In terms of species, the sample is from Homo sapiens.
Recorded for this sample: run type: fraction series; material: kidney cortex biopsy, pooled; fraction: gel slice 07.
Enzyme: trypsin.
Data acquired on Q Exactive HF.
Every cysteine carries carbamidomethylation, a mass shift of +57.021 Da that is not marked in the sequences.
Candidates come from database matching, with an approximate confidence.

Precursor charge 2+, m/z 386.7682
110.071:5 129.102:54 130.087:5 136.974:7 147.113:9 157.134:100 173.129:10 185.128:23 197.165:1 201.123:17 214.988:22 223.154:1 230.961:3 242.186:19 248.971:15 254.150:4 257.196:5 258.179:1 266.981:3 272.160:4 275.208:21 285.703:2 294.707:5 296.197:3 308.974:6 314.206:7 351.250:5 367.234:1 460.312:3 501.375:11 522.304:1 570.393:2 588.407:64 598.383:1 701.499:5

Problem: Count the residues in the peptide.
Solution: Residue count: 7.

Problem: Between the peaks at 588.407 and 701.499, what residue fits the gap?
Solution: Spacing 113.092 -> leucine or isoleucine (L/I), residue mass 113.084.

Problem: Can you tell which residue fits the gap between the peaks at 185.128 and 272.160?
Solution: The match is serine (S): gap 87.032, residue mass 87.032.

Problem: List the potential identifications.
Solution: ALSLLKK (firm)

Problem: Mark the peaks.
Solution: 129.102 [y1-H2O] | 130.087 [y1-NH3] | 147.113 [y1] | 157.134 [a2] | 173.129 [internal LS-CO] | 185.128 [b2] | 201.123 [internal LS] | 242.186 [internal LK] | 254.150 [b3-H2O] | 257.196 [y2-H2O] | 258.179 [y2-NH3] | 272.160 [b3] | 275.208 [y2] | 285.703 [y5-H2O(2+)] | 294.707 [y5(2+)] | 296.197 [internal LSL-H2O] | 314.206 [internal LSL] | 351.250 [y6(2+)] | 367.234 [b4-H2O] | 501.375 [y4] | 570.393 [y5-H2O] | 588.407 [y5] | 701.499 [y6]

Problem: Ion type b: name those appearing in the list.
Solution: b2 and b3.

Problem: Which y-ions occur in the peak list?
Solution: y1, y2, y4, y5 and y6.

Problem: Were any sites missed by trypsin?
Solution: Uncut after K6; total 1.

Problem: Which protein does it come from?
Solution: Lon protease homolog, mitochondrial (LONP1, P36776), residues 362 to 368.